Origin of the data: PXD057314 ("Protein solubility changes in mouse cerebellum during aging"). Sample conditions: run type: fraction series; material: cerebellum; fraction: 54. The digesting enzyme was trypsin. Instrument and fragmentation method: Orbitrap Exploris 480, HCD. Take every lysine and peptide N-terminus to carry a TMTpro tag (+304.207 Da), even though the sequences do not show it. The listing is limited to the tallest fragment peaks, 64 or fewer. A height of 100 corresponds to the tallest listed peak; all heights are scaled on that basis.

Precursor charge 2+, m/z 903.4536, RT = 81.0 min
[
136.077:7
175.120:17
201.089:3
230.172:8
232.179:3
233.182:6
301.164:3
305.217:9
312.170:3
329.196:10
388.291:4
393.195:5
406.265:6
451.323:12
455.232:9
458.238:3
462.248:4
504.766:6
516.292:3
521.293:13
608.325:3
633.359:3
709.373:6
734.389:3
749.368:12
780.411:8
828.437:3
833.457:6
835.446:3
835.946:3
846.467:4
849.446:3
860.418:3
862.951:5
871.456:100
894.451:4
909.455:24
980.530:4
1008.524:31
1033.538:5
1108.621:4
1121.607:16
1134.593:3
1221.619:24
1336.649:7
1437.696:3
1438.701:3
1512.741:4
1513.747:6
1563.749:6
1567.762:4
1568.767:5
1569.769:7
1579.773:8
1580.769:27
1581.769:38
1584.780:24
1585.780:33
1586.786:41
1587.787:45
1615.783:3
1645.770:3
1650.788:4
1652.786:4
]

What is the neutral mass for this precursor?
The neutral mass is 1804.893 Da, from (m/z − 1.00728) × 2.

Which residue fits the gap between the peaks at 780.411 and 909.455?
A difference of 129.044 is observed; it matches glutamate (E), residue mass 129.043.

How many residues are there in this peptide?
Its length is 13 residues.

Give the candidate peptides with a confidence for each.
TDSTAEVIYEAM[+15.9949]R 0.99

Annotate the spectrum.
136.077 Imm-Y | 175.120 y1 | 305.217 whole tag | 329.196 y3-CH4SO | 393.195 y3 | 406.265 b1 | 458.238 y4-CH4SO | 521.293 b2 | 608.325 b3 | 709.373 b4 | 734.389 y6-CH4SO | 780.411 b5 | 833.457 y7-CH4SO | 871.456 precursor-CH4SO^2 | 894.451 precursor-H2O^2 | 909.455 b6 | 980.530 a7 | 1008.524 b7 | 1033.538 y9-CH4SO | 1121.607 b8 | 1134.593 y10-CH4SO | 1221.619 y11-CH4SO | 1336.649 y12-CH4SO